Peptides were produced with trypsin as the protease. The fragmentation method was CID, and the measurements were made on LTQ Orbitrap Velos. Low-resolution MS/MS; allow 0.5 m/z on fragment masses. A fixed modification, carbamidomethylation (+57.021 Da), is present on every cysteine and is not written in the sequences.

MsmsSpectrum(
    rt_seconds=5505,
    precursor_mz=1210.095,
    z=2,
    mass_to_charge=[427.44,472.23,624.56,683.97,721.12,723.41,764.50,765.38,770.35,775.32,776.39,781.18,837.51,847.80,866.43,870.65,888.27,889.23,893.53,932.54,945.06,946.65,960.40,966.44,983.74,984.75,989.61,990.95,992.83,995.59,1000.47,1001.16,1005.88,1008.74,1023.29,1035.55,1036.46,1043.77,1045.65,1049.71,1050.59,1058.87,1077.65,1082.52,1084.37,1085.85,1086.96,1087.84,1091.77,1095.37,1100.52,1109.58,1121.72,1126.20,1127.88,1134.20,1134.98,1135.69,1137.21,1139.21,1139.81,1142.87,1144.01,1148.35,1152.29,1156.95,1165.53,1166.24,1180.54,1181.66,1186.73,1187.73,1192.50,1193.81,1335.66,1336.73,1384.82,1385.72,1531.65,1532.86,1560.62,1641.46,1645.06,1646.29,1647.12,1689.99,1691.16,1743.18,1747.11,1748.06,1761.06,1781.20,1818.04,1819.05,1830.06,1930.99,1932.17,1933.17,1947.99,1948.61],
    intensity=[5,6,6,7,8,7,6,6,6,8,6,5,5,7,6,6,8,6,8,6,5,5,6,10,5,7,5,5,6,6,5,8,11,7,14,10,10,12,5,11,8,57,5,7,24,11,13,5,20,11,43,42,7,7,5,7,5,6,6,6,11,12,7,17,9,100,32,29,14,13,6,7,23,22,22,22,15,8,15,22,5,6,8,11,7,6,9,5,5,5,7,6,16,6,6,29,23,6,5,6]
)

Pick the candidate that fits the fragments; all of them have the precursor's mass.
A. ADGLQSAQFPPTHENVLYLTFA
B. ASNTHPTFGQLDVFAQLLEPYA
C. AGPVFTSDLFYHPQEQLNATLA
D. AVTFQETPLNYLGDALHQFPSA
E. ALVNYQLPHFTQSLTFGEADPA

Result: C, AGPVFTSDLFYHPQEQLNATLA. b and y ion matches: 4 for A, 4 for B, 19 for C, 5 for D and 3 for E.

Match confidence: 0.99
Peak identities: 775.32 b8 | 870.65 b9-18 | 1023.29 b18(2+) | 1035.55 b10 | 1058.87 b19(2+) | 1084.37 y10 | 1165.53 b21(2+) or y21-18(2+) | 1180.54 b11-18 | 1335.66 b12 | 1336.73 b12 13C | 1384.82 y12 | 1385.72 y12 13C | 1531.65 y13 | 1532.86 a14 | 1560.62 b14 | 1645.06 y14 | 1689.99 b15 | 1818.04 b16 | 1819.05 b16 13C | 1930.99 b17 | 1932.17 b17 13C | 1947.99 y17